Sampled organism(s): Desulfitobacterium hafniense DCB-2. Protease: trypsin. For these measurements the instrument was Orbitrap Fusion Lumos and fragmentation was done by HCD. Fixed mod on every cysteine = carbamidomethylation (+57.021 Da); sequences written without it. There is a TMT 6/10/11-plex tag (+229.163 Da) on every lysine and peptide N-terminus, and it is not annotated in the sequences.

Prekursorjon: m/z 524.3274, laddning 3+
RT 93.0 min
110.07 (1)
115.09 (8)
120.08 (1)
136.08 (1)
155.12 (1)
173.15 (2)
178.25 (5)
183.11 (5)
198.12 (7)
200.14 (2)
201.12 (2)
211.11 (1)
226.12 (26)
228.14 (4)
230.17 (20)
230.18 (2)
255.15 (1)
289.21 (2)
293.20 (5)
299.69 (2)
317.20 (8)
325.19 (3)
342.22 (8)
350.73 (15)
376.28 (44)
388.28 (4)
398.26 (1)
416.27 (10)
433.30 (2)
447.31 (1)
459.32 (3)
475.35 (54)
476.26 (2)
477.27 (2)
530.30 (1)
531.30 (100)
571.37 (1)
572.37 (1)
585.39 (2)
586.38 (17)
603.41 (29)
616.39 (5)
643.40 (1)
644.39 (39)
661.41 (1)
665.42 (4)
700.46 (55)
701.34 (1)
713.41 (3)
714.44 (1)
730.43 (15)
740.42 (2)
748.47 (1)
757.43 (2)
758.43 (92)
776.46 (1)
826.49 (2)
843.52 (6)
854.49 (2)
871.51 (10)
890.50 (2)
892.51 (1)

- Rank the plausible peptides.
  SVDINLPQVK
Probability correct: 99%

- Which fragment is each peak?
  376.28 y1 | 475.35 y2 | 603.41 y3 | 700.46 y4 | 350.73 y4(2+) | 317.20 b1 | 416.27 b2 | 531.30 b3 | 644.39 b4 | 758.43 b5 | 871.51 b6 | 585.39 y3-H2O | 586.38 y3-NH3 | 342.22 y4-NH3(2+) | 398.26 b2-H2O | 740.42 b5-H2O | 854.49 b6-NH3 | 289.21 a1 | 388.28 a2 | 616.39 a4 | 730.43 a5 | 843.52 a6 | 198.12 int. PQ-CO | 200.14 int. IN-CO | 226.12 int. PQ | 228.14 int. IN | 325.19 int. NLP | 230.17 whole tag